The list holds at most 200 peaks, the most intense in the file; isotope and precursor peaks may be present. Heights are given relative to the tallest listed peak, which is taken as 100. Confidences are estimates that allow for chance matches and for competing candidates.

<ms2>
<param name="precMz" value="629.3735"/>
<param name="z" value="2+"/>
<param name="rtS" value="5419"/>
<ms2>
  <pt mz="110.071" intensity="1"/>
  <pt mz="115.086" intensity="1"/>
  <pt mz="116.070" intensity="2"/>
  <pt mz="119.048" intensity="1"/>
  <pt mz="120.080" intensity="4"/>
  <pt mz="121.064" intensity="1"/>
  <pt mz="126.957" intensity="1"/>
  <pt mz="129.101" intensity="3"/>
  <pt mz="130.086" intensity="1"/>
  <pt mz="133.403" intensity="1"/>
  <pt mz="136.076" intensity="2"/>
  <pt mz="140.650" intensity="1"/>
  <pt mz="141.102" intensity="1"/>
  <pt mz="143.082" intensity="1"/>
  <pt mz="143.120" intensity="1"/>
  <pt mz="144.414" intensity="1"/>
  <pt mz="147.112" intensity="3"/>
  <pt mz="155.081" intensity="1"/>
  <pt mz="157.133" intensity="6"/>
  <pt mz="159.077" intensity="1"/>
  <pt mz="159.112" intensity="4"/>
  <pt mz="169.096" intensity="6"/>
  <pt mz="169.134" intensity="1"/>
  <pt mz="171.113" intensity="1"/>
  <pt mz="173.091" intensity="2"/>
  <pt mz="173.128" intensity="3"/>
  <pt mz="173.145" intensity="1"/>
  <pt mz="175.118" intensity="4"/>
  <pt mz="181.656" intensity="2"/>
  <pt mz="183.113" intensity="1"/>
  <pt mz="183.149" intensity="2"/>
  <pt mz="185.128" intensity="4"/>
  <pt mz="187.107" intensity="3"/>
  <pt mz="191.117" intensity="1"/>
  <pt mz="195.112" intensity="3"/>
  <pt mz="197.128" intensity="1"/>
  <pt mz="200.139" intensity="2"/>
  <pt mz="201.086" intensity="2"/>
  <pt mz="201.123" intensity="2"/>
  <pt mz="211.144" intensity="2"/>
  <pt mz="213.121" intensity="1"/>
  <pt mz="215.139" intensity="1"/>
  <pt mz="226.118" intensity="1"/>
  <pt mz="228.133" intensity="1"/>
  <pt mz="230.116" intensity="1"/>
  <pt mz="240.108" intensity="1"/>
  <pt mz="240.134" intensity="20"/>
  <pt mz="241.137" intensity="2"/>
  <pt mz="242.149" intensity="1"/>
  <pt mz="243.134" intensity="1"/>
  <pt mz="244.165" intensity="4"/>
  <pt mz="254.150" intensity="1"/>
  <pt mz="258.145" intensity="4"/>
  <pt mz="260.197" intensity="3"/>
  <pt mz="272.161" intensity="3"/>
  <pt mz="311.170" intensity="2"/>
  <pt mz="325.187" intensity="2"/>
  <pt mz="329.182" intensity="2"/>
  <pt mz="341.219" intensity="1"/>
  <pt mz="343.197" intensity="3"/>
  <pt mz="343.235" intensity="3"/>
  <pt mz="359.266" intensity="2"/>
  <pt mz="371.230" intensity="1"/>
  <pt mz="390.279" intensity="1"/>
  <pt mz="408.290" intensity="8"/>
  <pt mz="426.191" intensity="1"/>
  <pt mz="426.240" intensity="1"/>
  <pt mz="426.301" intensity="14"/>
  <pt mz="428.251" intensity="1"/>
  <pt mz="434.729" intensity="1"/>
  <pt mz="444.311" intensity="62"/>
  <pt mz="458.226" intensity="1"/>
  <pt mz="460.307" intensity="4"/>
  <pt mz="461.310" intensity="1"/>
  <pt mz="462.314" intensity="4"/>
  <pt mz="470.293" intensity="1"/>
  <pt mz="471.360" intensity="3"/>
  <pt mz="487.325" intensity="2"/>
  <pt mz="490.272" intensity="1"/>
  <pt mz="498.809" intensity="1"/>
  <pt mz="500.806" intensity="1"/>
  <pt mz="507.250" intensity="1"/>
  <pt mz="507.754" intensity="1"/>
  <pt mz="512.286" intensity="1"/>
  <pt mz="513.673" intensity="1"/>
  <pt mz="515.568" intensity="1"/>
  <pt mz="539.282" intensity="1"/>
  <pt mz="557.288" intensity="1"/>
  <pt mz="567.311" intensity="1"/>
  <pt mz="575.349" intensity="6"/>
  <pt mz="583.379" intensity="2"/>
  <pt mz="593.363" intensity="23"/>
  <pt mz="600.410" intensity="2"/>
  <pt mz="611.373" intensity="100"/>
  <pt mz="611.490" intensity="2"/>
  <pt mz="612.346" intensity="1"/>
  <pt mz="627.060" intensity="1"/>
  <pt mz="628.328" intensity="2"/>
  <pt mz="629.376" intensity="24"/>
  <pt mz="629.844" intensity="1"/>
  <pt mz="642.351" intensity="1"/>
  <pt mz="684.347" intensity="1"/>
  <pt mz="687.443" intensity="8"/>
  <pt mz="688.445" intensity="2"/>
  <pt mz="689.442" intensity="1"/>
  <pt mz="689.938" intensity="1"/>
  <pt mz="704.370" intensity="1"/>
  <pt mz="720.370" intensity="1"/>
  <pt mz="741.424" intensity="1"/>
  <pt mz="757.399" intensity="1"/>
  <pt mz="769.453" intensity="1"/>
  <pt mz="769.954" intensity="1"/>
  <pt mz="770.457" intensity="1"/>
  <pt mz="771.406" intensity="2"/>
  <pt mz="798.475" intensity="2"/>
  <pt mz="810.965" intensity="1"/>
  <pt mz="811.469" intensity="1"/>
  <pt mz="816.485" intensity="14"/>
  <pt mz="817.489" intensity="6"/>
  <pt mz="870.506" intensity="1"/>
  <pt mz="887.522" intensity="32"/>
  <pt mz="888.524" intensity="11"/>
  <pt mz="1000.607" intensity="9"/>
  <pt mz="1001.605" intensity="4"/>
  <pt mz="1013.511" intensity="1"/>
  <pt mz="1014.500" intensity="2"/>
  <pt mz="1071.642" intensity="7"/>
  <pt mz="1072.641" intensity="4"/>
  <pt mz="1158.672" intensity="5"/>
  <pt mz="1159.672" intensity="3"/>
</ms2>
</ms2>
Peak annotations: 129.10 = y1-18, 130.09 = y1-17, 147.11 = y1, 159.11 = a2, 169.10 = b2-18, 187.11 = b2, 240.13 = b3-18, 241.14 = b3-18 13C, 254.15 = int. SAL-18, 258.15 = b3, 260.20 = y2, 272.16 = int. SAL, 311.17 = int. SLQ-18, 329.18 = int. SLQ, 341.22 = int. LQV, 343.20 = int. SALA, 343.24 = a4, 359.27 = y3, 371.23 = b4, 428.25 = int. SLQV, 458.23 = int. ESLQ, 470.29 = y4-17, 487.33 = y4, 500.81 = y9(2+), 583.38 = y5-17, 600.41 = y5, 629.38 = precursor(2+), 687.44 = y6, 688.45 = y6 13C, 689.44 = y6 13C2, 798.48 = y7-18, 816.49 = y7, 817.49 = y7 13C, 887.52 = y8, 888.52 = y8 13C, 1000.61 = y9, 1001.61 = y9 13C, 1071.64 = y10, 1072.64 = y10 13C, 1158.67 = y11, 1159.67 = y11 13C
First choice: VSALAESLQVIK, probability 0.99
Modifications: none
Precursor error: -1.2 ppm
Explained intensity: 39%
Cleavages seen: 11 of 11
Organism: Mycobacterium tuberculosis
Observed mass: 1256.732 Da

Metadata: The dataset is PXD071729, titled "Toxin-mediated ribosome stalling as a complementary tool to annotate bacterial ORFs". The sample was taken from Mycobacterium tuberculosis H37Rv. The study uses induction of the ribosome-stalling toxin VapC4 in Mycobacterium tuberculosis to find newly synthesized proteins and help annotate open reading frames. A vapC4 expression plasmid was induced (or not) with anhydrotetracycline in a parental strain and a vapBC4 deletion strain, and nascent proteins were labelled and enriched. Digestion was done with trypsin. Spectra were acquired on Orbitrap Eclipse.